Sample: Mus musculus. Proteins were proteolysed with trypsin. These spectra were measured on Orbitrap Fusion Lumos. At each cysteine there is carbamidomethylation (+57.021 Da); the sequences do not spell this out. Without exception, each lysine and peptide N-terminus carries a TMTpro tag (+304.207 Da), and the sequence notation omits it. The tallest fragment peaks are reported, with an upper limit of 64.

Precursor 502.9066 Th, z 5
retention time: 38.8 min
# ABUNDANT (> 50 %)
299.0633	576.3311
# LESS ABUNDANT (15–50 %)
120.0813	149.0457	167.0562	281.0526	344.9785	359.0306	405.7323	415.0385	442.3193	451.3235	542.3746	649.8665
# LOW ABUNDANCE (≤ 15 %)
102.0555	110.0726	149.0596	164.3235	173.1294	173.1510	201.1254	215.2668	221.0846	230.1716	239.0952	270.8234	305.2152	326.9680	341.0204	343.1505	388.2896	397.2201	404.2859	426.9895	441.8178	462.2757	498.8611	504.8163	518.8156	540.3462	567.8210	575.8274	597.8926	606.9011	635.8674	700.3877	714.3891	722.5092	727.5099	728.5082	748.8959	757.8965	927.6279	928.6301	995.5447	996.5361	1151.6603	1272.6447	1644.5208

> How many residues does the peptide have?
Number of residues: 13.

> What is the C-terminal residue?
Lysine, written K.

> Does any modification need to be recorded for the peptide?
No modification to report.

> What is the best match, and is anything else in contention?
HRPDLLDFESLKK
Probability: 99%

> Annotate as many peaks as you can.
y1+ 451.3235, y2++ 442.3193, y3++ 498.8611, y4++ 542.3746, y5++ 606.9011, b4++ 405.7323, b4+++ 270.8234, b5++ 462.2757, b6++ 518.8156, b7+ 1151.6603, b7++ 576.3311, b8++ 649.8665, b9++ 714.3891, b10++ 757.8965, y5-H2O++ 597.8926, b4-NH3++ 397.2201, b7-NH3++ 567.8210, b10-H2O++ 748.8959, internal SL-CO 173.1294, internal SL 201.1254, imm. E 102.0555, imm. H 110.0726, imm. F 120.0813, cleaved tag 305.2152

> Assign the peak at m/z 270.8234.
m/z: 270.8234 | Ion: b4+++ | Description: the first 4 residues (HRPD), charge 3+

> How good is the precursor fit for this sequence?
Computed m/z 502.9040, giving +5.1 ppm error.

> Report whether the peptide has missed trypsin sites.
The number of missed sites is 1: after K12.